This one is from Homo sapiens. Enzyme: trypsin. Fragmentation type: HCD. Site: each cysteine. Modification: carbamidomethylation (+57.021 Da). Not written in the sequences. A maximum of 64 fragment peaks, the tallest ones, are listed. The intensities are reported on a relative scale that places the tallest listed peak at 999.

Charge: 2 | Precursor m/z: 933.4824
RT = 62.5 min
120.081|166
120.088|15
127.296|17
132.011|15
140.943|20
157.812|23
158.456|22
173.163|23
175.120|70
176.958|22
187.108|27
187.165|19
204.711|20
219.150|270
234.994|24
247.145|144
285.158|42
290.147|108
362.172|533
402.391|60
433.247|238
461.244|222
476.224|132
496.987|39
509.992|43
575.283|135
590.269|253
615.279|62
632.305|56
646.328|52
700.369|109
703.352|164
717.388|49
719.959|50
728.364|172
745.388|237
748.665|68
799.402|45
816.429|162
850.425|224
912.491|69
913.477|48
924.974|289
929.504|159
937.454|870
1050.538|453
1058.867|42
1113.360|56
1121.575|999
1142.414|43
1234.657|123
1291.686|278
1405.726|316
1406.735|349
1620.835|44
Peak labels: 120.081: immonium F | 175.120: y1 | 219.150: a2 | 247.145: b2 | 285.158: int NGI | 290.147: y2 | 362.172: b3 | 433.247: a4 | 461.244: b4 | 476.224: y3 | 575.283: b5 | 590.269: y4 | 615.279: b6-NH3 | 632.305: b6 | 703.352: y5 | 728.364: b7-NH3 | 745.388: b7 | 799.402: b8-NH3 | 816.429: b8 | 850.425: y6 | 912.491: b9-NH3 | 924.974: parent-NH3 2+ | 929.504: b9 | 937.454: y7 | 1050.538: y8 | 1121.575: y9 | 1234.657: y10 | 1291.686: y11 | 1405.726: y12 | 1406.735: y12 M+1
Match: FVDVNGIAISFLNWDR 99%
Mass error: +1.6 ppm
Source protein: C-type lectin domain family 3 member A (CLEC3A, O75596)
Organism: Homo sapiens
Measured neutral mass: 1864.950 Da
Order not fixed by the main ion series: F1-V2